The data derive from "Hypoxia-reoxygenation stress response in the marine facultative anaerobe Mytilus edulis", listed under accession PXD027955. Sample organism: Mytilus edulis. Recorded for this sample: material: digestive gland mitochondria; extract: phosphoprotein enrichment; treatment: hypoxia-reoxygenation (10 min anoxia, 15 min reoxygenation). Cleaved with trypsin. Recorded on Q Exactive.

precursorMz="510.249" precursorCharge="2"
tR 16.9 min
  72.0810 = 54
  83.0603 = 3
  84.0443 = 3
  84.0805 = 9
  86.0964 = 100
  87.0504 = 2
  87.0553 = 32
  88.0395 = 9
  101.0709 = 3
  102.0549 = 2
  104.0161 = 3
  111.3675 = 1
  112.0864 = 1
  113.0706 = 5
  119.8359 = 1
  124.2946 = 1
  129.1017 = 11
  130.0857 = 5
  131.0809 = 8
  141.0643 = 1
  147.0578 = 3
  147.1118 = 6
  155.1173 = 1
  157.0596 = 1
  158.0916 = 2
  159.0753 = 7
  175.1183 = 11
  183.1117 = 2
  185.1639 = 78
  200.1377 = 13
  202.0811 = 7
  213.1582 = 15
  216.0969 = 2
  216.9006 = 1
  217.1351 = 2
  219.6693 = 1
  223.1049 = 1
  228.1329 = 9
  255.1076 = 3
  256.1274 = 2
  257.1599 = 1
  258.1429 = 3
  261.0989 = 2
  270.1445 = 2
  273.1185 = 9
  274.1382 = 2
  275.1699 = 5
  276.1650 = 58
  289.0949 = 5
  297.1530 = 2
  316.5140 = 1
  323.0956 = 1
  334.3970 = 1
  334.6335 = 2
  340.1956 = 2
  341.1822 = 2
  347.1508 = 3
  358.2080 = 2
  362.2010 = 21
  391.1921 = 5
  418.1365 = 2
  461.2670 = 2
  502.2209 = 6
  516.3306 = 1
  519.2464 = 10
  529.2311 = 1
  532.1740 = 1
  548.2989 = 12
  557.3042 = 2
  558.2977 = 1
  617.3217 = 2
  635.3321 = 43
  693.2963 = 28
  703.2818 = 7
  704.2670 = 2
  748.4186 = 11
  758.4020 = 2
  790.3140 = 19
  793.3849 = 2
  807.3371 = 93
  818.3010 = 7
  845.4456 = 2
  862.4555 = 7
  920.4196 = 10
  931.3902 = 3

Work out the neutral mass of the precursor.
A neutral mass of 1018.483 Da follows from (m/z − 1.00728) × 2.

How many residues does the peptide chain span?
Its length is 8 residues.

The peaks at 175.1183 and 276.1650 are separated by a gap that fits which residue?
A gap of 101.0467 fits threonine (T), residue mass 101.0477.

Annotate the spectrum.
- imm V, 72.0810
- imm Q-17, 84.0443
- imm L/I, 86.0964
- imm N, 87.0553
- imm D, 88.0395
- imm Q, 101.0709
- imm R-17, 112.0864
- y1-17, 158.0916
- y1, 175.1183
- a2, 185.1639
- internal IN-28, 200.1377
- b2, 213.1582
- internal IN, 228.1329
- internal NC[Propionamide]-28, 261.0989
- y2, 276.1650
- internal NC[Propionamide], 289.0949
- y5^2, 347.1508
- y3, 391.1921
- internal C[Propionamide]QD, 418.1365
- y4-17, 502.2209
- y4, 519.2464
- y5, 693.2963
- y6-17, 790.3140
- y6, 807.3371
- y7, 920.4196

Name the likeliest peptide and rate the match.
1. VINC[Propionamide]QDTR | fairly high, 90%

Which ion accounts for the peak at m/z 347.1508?
The peak at m/z 347.1508 is y5^2: the last 5 residues (CQDTR), charge 2+.

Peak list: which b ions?
b2.

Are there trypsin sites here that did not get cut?
Missed sites: 0.